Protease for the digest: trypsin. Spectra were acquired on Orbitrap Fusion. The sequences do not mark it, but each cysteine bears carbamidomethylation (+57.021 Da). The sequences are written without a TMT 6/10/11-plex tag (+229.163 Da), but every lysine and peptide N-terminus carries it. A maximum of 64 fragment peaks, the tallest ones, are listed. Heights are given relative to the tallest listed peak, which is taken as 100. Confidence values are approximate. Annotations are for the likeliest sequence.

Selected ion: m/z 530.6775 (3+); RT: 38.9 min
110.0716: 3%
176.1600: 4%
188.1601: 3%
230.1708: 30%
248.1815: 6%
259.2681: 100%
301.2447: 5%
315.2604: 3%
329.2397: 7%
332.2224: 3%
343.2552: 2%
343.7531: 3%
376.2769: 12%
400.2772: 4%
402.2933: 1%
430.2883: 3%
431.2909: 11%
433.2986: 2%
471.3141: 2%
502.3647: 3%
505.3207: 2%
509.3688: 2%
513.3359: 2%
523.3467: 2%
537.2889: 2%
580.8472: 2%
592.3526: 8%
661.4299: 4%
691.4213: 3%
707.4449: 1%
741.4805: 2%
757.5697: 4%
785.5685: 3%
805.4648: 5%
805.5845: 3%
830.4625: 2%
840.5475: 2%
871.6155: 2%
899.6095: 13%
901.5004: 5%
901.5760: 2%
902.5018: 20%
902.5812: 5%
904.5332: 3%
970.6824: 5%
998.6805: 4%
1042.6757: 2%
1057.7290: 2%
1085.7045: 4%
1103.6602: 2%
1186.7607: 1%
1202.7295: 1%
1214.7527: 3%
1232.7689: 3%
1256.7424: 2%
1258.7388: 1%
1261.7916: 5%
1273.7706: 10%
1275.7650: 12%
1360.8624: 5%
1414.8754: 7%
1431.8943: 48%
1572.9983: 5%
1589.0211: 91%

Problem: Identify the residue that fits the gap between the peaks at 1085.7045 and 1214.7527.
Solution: The observed gap, 129.0482, agrees with the residue mass of glutamate (E), 129.0426.

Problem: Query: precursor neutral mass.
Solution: By the relation M = (m/z − 1.00728) × 3, M is 1589.011 Da.

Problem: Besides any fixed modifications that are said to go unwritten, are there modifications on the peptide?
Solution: None.

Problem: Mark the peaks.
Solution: 230.1708: cleaved tag; 301.2447: a1+; 329.2397: b1+; 343.7531: b2++; 376.2769: y1+; 505.3207: y2+; 592.3526: y3+; 691.4213: y4+; 757.5697: a3+; 785.5685: b3+; 805.4648: y5+; 871.6155: a4+; 899.6095: b4+; 904.5332: y6+; 970.6824: a5+; 998.6805: b5+; 1085.7045: b6+; 1186.7607: a7+; 1214.7527: b7+; 1261.7916: y7+

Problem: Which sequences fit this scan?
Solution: VKVNVSEK
Certainty: 99%
Not ruled out: none in contention

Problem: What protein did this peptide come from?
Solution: Diacylglycerol kinase (dagK, O31502), residues 258 to 265.

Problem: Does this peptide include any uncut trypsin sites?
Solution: 1, located after K2.

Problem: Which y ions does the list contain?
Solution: y1, y2, y3, y4, y5, y6 and y7.